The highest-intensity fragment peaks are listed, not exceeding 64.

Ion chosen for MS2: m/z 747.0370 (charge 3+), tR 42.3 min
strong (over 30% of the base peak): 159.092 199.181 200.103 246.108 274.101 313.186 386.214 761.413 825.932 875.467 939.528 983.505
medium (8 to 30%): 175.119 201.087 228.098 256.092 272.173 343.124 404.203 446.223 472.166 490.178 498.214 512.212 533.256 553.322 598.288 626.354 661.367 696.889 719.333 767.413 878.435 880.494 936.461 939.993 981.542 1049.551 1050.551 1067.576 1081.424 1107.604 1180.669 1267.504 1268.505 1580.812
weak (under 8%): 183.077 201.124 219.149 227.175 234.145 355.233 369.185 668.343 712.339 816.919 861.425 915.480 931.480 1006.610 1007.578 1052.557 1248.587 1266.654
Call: [+57.0215]-SESEVEEAAAIIAQRPDNPR
Certainty: 0.65
Next best: SE[+57.0215]SEVEEAAAIIAQRPDNPR (prob. 0.10)
Same sequence; the site is what is uncertain.
Marked peaks (top candidate): 175.119 y1, 183.077 internal EA-H2O, 199.181 internal II-CO, 200.103 internal AQ, 201.087 internal EA, 227.175 internal II, 246.108 a2, 256.092 b2-H2O, 272.173 y2, 274.101 b2, 313.186 internal IAQ, 343.124 b3-H2O, 369.185 y3-NH3, 386.214 y3, 472.166 b4-H2O, 490.178 b4, 598.288 y5, 661.367 y12++, 696.889 y13++, 761.413 y14++, 816.919 y15-H2O++, 825.932 y15++, 861.425 b16-NH3++, 875.467 y16++, 931.480 y17-NH3++, 936.461 y8-NH3, 939.993 y17++, 983.505 y18++, 1049.551 y9-NH3, 1050.551 y9-NH3 isotope

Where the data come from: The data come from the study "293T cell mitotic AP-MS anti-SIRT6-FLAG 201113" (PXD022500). The biological material was derived from Homo sapiens. The study asks how SIRT6 and the anaphase-promoting complex (APC/C) regulate each other during mitosis. HEK293T cells stably expressing FLAG-tagged SIRT6 or an empty vector were arrested in mitosis with paclitaxel, and anti-FLAG immunoprecipitates were analysed by affinity purification mass spectrometry to find SIRT6 interaction partners. Recorded for this sample: strain: HEK293T; material: cells; treatment: paclitaxel (mitotic arrest); time: mitosis; medium: DMEM with 10% fetal bovine serum; extract: anti-FLAG immunoprecipitation, in-gel digest. enzyme=trypsin. The instrument in this experiment was Q Exactive HF; ions were fragmented by HCD.